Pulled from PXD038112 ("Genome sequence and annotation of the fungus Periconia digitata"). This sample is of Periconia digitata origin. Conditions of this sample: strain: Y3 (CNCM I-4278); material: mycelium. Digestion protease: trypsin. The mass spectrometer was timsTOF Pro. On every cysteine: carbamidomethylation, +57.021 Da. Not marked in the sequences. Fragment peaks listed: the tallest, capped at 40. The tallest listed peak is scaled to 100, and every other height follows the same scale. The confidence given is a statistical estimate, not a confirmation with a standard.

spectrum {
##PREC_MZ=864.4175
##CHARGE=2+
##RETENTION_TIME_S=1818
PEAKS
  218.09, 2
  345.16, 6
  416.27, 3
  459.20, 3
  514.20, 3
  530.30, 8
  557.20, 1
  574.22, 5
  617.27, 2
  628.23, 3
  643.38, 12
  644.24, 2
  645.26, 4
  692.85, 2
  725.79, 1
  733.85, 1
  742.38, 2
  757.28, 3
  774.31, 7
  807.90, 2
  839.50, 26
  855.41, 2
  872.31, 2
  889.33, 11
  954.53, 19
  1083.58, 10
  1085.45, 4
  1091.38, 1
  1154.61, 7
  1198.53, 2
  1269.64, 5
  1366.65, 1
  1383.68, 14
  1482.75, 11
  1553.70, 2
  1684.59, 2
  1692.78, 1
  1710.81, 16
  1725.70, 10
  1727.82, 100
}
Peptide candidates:
1) NMVNDAEDPVLNQIR	0.99
Chemical formula: C71H118N22O26S
Calculated monoisotopic mass: 1726.8308 Da
Precursor mass error: -6.0 ppm
Matched intensity: 85%
Bonds covered: 10 of 14
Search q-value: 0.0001
Protein's organism: Periconia digitata
Neutral mass: 1726.820 Da
Order not fixed by the main ion series: N1-M2, P9-V10, N12-I14
Assigned peaks: 218.09 [a2], 345.16 [b3], 459.20 [b4], 530.30 [y4], 557.20 [b5-NH3], 574.22 [b5], 617.27 [a6], 628.23 [b6-NH3], 643.38 [y5], 645.26 [b6], 757.28 [b7-NH3], 774.31 [b7], 839.50 [y7], 855.41 [precursor-H2O^2], 872.31 [b8-NH3], 889.33 [b8], 954.53 [y8], 1083.58 [y9], 1085.45 [b10], 1154.61 [y10], 1198.53 [b11], 1269.64 [y11], 1366.65 [y12-NH3], 1383.68 [y12], 1482.75 [y13], 1553.70 [b14], 1727.82 [precursor]